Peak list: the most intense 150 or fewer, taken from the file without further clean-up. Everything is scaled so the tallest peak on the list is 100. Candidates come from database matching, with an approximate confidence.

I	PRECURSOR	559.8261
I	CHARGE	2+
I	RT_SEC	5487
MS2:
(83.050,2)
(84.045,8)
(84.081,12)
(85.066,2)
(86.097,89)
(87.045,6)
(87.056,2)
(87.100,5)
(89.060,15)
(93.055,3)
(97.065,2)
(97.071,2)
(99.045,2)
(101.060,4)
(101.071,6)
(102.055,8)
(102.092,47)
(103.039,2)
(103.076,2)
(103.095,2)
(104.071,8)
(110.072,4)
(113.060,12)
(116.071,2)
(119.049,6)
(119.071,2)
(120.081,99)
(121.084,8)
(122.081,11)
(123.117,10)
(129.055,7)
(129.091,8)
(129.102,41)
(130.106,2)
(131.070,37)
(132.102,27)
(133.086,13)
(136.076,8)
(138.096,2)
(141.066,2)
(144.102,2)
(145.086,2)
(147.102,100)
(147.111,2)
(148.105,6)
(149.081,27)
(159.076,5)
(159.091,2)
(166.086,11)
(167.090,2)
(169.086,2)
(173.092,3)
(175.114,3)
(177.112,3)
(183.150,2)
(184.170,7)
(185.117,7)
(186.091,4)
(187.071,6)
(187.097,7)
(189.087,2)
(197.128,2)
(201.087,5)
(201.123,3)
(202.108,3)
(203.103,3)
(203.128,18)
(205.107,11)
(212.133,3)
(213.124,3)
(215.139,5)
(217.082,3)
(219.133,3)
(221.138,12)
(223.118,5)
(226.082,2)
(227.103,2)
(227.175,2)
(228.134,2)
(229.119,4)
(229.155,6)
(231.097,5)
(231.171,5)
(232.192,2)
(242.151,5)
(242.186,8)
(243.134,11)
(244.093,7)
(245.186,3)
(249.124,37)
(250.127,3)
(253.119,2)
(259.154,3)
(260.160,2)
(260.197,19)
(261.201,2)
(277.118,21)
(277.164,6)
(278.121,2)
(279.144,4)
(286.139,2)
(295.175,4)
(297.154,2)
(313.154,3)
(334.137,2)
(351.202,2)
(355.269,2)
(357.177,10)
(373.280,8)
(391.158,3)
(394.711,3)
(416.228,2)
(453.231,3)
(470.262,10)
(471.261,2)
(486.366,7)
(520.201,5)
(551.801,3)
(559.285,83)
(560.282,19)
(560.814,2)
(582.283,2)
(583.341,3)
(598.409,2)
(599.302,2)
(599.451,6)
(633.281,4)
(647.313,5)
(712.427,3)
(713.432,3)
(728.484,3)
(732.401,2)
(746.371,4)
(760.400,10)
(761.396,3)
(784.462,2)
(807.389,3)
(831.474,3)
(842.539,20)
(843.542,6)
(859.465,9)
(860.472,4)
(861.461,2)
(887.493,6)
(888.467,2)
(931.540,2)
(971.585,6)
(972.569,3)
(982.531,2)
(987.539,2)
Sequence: FENEIILKL, confident
Modified residues: none
Calculated mass: 1117.6383 Da
Share of listed intensity explained: 36%
Bond coverage: 8 of 8
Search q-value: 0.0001
Protein match: Dedicator of cytokinesis protein 2 (DOCK2, Q92608)
Location: 1128-1136
Neutral mass: 1117.638 Da
Order taken from the database: none
Annotated peaks: 132.102 is y1 +L, 260.197 is y2 +K, 373.280 is y3 +L, 486.366 is y4 +I, 599.451 is y5 +I, 728.484 is y6 +E, 842.539 is y7 +N, 971.585 is y8 +E, 277.118 is b2 +FE, 391.158 is b3 +N, 520.201 is b4 +E, 633.281 is b5 +I, 746.371 is b6 +I, 859.465 is b7 +L, 987.539 is b8 +K, 242.186 is y2-H2O, 355.269 is y3-H2O, 249.124 is a2, 357.177 is int. NEI, 470.262 is int. NEII, 84.045 is Imm-E-H2O, 84.081 is Imm-K-NH3, 86.097 is Imm-L/I, 87.056 is Imm-N, 102.055 is Imm-E, 120.081 is Imm-F, 87.100 is Imm-L/I iso1, 121.084 is Imm-F iso1, 250.127 is a2 iso1, 261.201 is y2 iso1, 278.121 is b2 iso1, 471.261 is int. NEII iso1, 843.542 is y7 iso1, 860.472 is b7 iso1

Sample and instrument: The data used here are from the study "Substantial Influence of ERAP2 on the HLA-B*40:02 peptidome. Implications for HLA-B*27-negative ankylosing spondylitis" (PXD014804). Sample origin: Homo sapiens. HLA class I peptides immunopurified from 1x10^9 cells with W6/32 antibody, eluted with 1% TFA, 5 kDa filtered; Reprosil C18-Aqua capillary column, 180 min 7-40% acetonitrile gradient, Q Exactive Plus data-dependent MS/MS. Sample conditions: strain: HMy2.C1R transfected with HLA-B*40:02; material: B lymphoblastoid cells; extract: HLA class I-bound peptides (W6/32 immunoaffinity, acid elution). No protease digestion was performed before the peptides were measured. Fragmentation: HCD.